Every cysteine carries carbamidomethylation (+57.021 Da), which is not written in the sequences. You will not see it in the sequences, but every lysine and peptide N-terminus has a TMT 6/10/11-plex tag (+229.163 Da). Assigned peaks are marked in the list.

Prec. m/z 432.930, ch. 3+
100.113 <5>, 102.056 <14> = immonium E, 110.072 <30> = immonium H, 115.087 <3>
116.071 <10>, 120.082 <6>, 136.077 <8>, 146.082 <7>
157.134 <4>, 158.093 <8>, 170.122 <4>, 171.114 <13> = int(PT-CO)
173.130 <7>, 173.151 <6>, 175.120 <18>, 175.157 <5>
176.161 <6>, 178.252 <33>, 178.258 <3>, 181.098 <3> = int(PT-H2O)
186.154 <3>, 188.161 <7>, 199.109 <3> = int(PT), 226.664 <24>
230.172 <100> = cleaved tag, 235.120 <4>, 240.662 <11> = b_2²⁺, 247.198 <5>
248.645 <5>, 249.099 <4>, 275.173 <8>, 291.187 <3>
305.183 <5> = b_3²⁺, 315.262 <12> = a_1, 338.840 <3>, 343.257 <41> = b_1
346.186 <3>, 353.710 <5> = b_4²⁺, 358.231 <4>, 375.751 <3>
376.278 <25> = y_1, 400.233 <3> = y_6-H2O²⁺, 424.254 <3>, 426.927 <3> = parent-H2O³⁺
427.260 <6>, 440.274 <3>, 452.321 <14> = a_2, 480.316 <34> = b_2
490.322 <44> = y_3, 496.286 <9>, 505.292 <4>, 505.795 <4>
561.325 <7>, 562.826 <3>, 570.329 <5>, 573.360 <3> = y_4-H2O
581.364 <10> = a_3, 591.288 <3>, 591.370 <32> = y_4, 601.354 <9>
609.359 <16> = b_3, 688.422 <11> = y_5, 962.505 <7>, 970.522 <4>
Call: LHEPTGGK (0.95)
Modified residues: only the fixed ones; Monoisotopic mass: 1295.7603 Da; Share of listed intensity explained: 61%; Cleavages seen: 6 of 7; Protein's organism: Desulfitobacterium hafniense; Observed mass: 1295.768 Da

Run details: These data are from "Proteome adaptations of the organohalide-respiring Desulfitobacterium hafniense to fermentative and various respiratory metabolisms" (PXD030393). Sample organism: Desulfitobacterium hafniense DCB-2. The sample: strain: DCB-2; material: cells; extract: OFF-Gel peptide fraction; fraction: 11. The digesting enzyme was trypsin. Spectra were acquired by HCD fragmentation; the instrument was Orbitrap Fusion Lumos.